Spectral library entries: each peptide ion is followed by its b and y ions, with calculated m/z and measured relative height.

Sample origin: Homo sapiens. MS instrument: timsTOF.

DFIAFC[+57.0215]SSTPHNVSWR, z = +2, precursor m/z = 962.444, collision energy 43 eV
mz=263.103 int=4336 "b2+"
mz=376.187 int=9999 "b3+"
mz=447.224 int=1734 "b4+"
mz=448.230 int=6762 "y3+"
mz=547.299 int=1792 "y4+"
mz=594.292 int=5546 "b5+"
mz=661.342 int=2485 "y5+"
mz=754.323 int=4104 "b6+"
mz=841.355 int=2658 "b7+"
mz=895.453 int=4104 "y7+"
mz=928.387 int=2312 "b8+"
mz=996.501 int=4450 "y8+"
mz=1029.435 int=2023 "b9+"
mz=1083.533 int=2832 "y9+"
mz=1170.565 int=2023 "y10+"
mz=1330.596 int=3989 "y11+"
mz=1377.589 int=2138 "b12+"
mz=1477.664 int=4565 "y12+"

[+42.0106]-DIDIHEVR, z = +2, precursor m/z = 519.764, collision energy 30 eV
mz=271.129 int=755 "b2+"
mz=274.187 int=1355 "y2+"
mz=386.156 int=7201 "b3+"
mz=403.230 int=4030 "y3+"
mz=499.240 int=1218 "b4+"
mz=540.289 int=7597 "y4+"
mz=636.299 int=2384 "b5+"
mz=653.373 int=2761 "y5+"
mz=765.341 int=2024 "b6+"
mz=768.400 int=9999 "y6+"
mz=864.410 int=1286 "b7+"
mz=881.484 int=720 "y7+"

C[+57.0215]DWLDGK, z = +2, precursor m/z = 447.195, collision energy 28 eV
mz=204.134 int=1687 "y2+"
mz=276.065 int=3681 "b2+"
mz=319.161 int=4345 "y3+"
mz=432.245 int=3357 "y4+"
mz=462.144 int=2622 "b3+"
mz=575.228 int=1328 "b4+"
mz=618.325 int=9999 "y5+"
mz=690.255 int=682 "b5+"
mz=733.352 int=1921 "y6+"
mz=747.277 int=1544 "b6+"

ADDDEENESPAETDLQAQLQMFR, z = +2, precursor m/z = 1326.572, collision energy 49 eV
mz=453.228 int=6303 "y3+"
mz=694.370 int=5869 "y5+"
mz=893.466 int=6845 "y7+"
mz=1005.328 int=4455 "b9+"
mz=1173.418 int=9237 "b11+"
mz=1350.683 int=9999 "y11+"

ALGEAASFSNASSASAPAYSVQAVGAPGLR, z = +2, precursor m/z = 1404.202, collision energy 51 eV
mz=442.230 int=5419 "b5+"
mz=442.277 int=8647 "y4+"
mz=513.267 int=3676 "b6+"
mz=570.336 int=9999 "y6+"
mz=669.404 int=7094 "y7+"
mz=740.441 int=1936 "y8+"
mz=1054.600 int=3095 "y11+"
mz=1106.511 int=2968 "b12+"
mz=1385.754 int=2839 "y14+"
mz=1422.650 int=2839 "b16+"

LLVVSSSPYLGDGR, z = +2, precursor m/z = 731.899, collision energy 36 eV
mz=227.175 int=9755 "b2+"
mz=326.244 int=7987 "b3+"
mz=347.167 int=4450 "y3+"
mz=404.189 int=5488 "y4+"
mz=425.312 int=5122 "b4+"
mz=512.344 int=3049 "b5+"
mz=517.273 int=5610 "y5+"
mz=599.376 int=5854 "b6+"
mz=680.336 int=6220 "y6+"
mz=686.408 int=4938 "b7+"
mz=777.389 int=3171 "y7+"
mz=864.421 int=2805 "y8+"
mz=951.453 int=2256 "y9+"
mz=1038.485 int=9999 "y10+"
mz=1137.553 int=2866 "y11+"
mz=1236.622 int=5610 "y12+"